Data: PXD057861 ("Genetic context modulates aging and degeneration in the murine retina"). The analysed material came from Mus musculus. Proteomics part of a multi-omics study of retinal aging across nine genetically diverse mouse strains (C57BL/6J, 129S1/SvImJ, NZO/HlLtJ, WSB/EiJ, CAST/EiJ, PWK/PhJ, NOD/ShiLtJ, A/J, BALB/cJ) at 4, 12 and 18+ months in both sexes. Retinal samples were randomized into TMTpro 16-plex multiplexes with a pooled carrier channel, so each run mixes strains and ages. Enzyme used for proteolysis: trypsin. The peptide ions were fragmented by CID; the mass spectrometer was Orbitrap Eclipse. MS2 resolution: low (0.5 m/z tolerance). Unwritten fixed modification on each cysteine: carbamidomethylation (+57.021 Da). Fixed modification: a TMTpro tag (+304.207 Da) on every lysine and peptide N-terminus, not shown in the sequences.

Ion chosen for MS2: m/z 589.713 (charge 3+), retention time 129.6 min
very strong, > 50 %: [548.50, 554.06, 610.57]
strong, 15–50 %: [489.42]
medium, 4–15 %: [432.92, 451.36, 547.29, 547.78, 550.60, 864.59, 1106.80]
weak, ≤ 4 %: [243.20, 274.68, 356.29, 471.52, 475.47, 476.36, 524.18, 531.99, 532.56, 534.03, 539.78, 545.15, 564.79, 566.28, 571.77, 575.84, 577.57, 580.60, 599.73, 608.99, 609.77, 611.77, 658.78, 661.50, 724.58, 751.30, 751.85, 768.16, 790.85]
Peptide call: AVLYLLEIPK
Confidence: 0.99
Alternatives: n/a
PTMs: only the fixed ones
Chemical formula: C73[13C]14H145N13[15N]4O20
Matched intensity: 82%
Cleavages seen: 6 of 9
Source protein: Tight junction protein 2 (Tjp2, Q9Z0U1)
Residues: 551-560
Taxon: Mus musculus
Peptide ends: one end was not made by the enzyme
Order not fixed by the main ion series: A1-V2, L3-L5
Fragment ions: [(548.50, "y2"), (554.06, "b7(2+)"), (610.57, "b8(2+)"), (489.42, "b6(2+)"), (432.92, "b5(2+)"), (864.59, "b5"), (451.36, "y1"), (1106.80, "b7"), (661.50, "y3"), (545.15, "b7-H2O(2+)"), (475.47, "b2"), (790.85, "y4")]